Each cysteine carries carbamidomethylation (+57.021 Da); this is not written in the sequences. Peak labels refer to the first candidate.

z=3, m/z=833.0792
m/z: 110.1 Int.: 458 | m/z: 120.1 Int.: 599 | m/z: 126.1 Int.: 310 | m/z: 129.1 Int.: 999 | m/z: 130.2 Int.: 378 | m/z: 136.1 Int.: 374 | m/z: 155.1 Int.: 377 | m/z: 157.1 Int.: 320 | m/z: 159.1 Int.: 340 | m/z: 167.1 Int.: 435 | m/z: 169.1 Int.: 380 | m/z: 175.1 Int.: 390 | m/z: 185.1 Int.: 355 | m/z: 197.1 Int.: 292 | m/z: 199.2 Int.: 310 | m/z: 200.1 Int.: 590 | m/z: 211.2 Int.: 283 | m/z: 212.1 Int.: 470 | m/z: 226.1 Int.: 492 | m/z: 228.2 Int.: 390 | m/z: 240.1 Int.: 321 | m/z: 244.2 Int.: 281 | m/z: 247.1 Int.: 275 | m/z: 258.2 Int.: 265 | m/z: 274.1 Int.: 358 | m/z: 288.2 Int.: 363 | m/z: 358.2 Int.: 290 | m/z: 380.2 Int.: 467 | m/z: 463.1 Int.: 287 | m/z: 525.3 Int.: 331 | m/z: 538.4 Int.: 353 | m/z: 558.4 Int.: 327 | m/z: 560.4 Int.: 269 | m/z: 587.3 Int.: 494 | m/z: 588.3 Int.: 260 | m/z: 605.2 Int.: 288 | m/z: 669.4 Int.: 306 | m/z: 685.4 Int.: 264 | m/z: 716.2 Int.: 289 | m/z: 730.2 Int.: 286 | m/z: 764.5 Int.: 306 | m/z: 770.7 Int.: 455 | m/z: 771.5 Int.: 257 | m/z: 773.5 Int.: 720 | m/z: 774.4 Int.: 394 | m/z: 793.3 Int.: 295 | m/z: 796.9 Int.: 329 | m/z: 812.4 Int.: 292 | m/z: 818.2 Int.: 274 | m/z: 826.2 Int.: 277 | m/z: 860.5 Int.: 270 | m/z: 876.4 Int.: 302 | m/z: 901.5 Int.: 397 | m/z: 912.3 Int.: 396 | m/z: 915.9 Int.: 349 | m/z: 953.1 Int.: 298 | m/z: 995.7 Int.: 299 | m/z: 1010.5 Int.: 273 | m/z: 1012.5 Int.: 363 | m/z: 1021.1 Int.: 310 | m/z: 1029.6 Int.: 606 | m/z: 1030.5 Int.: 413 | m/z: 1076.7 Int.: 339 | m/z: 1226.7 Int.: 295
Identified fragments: 110.1: H immonium; 120.1: F immonium; 157.1: y1-18; 175.1: y1; 288.2: y2; 358.2: b4; 587.3: y5; 685.4: y13(2+) or b13(2+); 773.5: y7; 774.4: y7 M+1; 860.5: b8-17; 901.5: y8; 1021.1: y18(2+); 1029.6: y9; 1030.5: y9 M+1
Likeliest peptide: ASAQVFWSHNGSPVQQGEGLELR 99%
Modifications: none
Monoisotopic mass: 2496.2146 Da
Precursor mass error: +0.5 ppm
Backbone bonds with an ion: 8 of 22
Neutral mass: 2496.216 Da

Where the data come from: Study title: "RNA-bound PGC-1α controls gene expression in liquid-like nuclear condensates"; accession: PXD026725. The sample was prepared from Mus musculus. The enzyme used for digestion was trypsin. Expect fragment mass errors of up to 0.5 m/z.